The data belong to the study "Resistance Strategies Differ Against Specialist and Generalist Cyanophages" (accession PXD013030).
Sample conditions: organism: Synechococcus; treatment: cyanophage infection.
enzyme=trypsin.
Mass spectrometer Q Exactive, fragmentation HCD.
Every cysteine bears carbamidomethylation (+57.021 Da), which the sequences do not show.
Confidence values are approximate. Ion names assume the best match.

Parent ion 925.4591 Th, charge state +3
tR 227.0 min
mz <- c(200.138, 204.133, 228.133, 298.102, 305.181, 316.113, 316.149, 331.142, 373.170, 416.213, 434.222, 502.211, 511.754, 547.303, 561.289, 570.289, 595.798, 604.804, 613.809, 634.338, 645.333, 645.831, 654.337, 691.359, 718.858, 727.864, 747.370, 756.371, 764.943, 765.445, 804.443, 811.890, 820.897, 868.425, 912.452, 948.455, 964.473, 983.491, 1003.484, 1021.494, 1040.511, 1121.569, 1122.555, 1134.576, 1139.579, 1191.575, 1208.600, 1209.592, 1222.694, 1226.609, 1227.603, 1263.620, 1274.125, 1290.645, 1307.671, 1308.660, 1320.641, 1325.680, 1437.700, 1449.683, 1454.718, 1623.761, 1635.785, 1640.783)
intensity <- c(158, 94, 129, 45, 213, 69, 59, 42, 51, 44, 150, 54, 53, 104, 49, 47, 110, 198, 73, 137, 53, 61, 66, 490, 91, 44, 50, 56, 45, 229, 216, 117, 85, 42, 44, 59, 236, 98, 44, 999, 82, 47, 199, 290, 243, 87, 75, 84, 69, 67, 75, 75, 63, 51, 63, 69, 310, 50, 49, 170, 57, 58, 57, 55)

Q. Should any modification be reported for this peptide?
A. Nope.

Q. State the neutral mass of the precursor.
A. Using (m/z − 1.00728) × 3, the mass is 2773.355 Da.

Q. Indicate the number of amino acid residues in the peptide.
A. Length: 27 residues.

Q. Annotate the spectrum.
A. 200.138 a2; 204.133 y2; 228.133 b2; 298.102 internal EGE-H2O; 305.181 y3; 316.113 internal EGE; 316.149 internal SVE; 331.142 internal LGC; 373.170 internal SVEG; 416.213 y4-H2O; 434.222 y4; 511.754 b10-H2O 2+; 547.303 y5; 561.289 b11-H2O 2+; 570.289 b11 2+; 604.804 b12-H2O 2+; 613.809 b12 2+; 634.338 y6; 654.337 b13-H2O 2+; 691.359 y7; 718.858 b14-H2O 2+; 727.864 b14 2+; 747.370 b15-H2O 2+; 756.371 b15 2+; 804.443 y8; 811.890 b16-H2O 2+; 820.897 b16 2+; 868.425 b17-H2O 2+; 964.473 y9; 983.491 b9; 1003.484 y10-H2O; 1021.494 y10; 1040.511 b10; 1121.569 b11-H2O; 1122.555 b11-NH3; 1134.576 y11; 1139.579 b11; 1208.600 b12-H2O; 1209.592 b12-NH3; 1226.609 b12; 1227.603 b12 isotope; 1263.620 y12; 1274.125 y25 2+; 1307.671 b13-H2O; 1308.660 b13-NH3; 1320.641 y13; 1325.680 b13; 1437.700 b14-NH3; 1449.683 y14; 1454.718 b14; 1623.761 b16-NH3; 1635.785 y16; 1640.783 b16

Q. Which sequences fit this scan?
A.
1. QVVDFAHSVGVSVEGELGCLGSLETGK (99%)

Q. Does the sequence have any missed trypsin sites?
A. No.